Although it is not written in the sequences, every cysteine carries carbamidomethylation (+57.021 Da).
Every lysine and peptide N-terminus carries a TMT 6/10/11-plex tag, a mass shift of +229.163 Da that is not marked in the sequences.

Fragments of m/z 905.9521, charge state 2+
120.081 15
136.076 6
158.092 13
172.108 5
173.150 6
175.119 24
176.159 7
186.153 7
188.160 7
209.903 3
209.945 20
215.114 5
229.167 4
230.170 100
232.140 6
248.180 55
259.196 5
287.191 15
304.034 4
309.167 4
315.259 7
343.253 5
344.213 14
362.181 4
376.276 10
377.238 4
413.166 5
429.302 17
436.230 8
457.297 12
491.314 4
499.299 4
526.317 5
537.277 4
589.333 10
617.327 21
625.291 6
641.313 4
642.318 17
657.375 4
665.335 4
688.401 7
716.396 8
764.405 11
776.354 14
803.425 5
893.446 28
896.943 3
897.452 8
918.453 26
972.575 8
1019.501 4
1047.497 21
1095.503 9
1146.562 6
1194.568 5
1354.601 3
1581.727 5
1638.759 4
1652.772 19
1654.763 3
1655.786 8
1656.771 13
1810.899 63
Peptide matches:
1. GGLCVSDEVQTGFGR [almost certain, 99%]
Mods: only the fixed ones
Chemical formula: C73[13C]4H124N21[15N]O26S
Calculated monoisotopic mass: 1809.8882 Da
Error: +0.8 ppm
Matched intensity: 62%
Precursor neutral mass: 1809.890 Da
Order taken from the database: G12-F13
Peak labels: 175.119 (y1+) | 232.140 (y2+) | 436.230 (y4+) | 537.277 (y5+) | 665.335 (y6+) | 764.405 (y7+) | 893.446 (y8+) | 1095.503 (y10+) | 1194.568 (y11+) | 1354.601 (y12+) | 287.191 (b1+) | 344.213 (b2+) | 457.297 (b3+) | 617.327 (b4+) | 716.396 (b5+) | 803.425 (b6+) | 918.453 (b7+) | 1047.497 (b8+) | 1146.562 (b9+) | 158.092 (y1-NH3+) | 215.114 (y2-NH3+) | 362.181 (y3-NH3+) | 259.196 (a1+) | 429.302 (a3+) | 589.333 (a4+) | 688.401 (a5+) | 1019.501 (a8+) | 896.943 (parent-H2O++) | 1810.899 (parent+) | 120.081 (imm F) | 230.170 (whole tag)

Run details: Conditions of this sample: organism: Eulimnogammarus cyaneus; material: whole body; mixed conditions: heat shock (24.6 °C, 24 h), control 6 °C before and after exposition, pooled reference. For digestion, trypsin was used. Acquired on Q Exactive. Charge deconvolution was applied to those fragments whose charge was readable.